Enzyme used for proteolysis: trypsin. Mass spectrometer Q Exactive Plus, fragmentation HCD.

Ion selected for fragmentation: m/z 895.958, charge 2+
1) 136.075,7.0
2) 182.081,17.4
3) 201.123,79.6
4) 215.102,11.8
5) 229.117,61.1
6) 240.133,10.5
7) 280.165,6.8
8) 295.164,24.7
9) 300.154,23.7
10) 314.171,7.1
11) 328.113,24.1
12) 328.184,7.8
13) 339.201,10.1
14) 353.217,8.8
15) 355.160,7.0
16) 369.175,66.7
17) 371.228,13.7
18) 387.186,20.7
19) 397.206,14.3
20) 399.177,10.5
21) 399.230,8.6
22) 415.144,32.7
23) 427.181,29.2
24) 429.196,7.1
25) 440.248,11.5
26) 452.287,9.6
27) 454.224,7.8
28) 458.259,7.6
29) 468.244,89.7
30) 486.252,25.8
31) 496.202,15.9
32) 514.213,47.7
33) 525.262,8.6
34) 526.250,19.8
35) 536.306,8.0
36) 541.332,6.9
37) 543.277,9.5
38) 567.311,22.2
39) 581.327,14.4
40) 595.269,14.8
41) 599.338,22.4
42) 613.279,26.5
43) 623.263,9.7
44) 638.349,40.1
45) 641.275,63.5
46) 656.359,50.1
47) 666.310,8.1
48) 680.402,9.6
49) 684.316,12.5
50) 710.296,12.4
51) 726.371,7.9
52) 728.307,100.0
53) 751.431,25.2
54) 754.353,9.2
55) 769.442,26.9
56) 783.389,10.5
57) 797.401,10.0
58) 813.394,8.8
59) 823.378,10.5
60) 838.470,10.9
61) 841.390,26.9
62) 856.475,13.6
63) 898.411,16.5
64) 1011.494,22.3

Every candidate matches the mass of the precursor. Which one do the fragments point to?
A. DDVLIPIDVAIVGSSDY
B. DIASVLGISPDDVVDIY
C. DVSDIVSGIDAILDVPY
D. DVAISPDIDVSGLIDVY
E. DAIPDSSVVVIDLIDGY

Select B (DIASVLGISPDDVVDIY). Counting the matched b and y ions gives 1 for A, 10 for B, 2 for C, 4 for D and 3 for E.

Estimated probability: 0.99
Annotated peaks: 182.081 y1, 295.164 y2, 229.117 b2, 300.154 b3, 387.186 b4, 486.252 b5, 599.338 b6, 656.359 b7, 769.442 b8, 856.475 b9, 369.175 b4-H2O, 468.244 b5-H2O, 581.327 b6-H2O, 638.349 b7-H2O, 751.431 b8-H2O, 838.470 b9-H2O, 201.123 a2, 458.259 a5, 215.102 int(DV), 314.171 int(DVV), 328.113 int(PDD), 328.184 int(VDI), 371.228 int(IASV), 415.144 int(SPDD), 427.181 int(PDDV), 429.196 int(DDVV), 526.250 int(PDDVV), 641.275 int(PDDVVD), 136.075 imm Y